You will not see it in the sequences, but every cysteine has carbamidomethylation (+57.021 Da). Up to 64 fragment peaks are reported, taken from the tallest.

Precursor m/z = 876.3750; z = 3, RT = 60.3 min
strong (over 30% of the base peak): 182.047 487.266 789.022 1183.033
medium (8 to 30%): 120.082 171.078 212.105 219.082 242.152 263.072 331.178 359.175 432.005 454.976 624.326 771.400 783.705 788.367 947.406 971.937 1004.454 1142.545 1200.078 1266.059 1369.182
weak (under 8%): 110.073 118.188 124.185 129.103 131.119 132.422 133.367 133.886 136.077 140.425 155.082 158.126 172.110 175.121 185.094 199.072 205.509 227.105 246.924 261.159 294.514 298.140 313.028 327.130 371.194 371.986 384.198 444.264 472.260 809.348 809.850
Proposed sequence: DM[Oxidation]PGGFLFEGLSDDEDDFHPNTR (fairly confident, 90%)
Modifications: oxidation on M2; Chemical formula: C113H159N29O42S; Calculated monoisotopic mass: 2626.0918 Da; From protein: Ubiquitin-like protein 7 (UBL7, Q96S82); Species: Homo sapiens; Measured neutral mass: 2626.103 Da; Residues the ladder does not order: D1-M2, P3-L7, F8-E9, G10-D17, P20-T22
Peak assignments:
mz,ion
110.073,Imm-H
120.082,Imm-F
175.121,y1
199.072,b2-CH4SO
212.105,internal PGG
263.072,b2
359.175,internal PGGF
472.260,internal PGGFL
487.266,y4
624.326,y5
771.400,y6
789.022,y21+++
809.348,y14++
809.850,y14++ M+1
947.406,y16++
1183.033,y21++

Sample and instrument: The biological source of the sample is Homo sapiens. Digest: trypsin. Fragmentation type: HCD.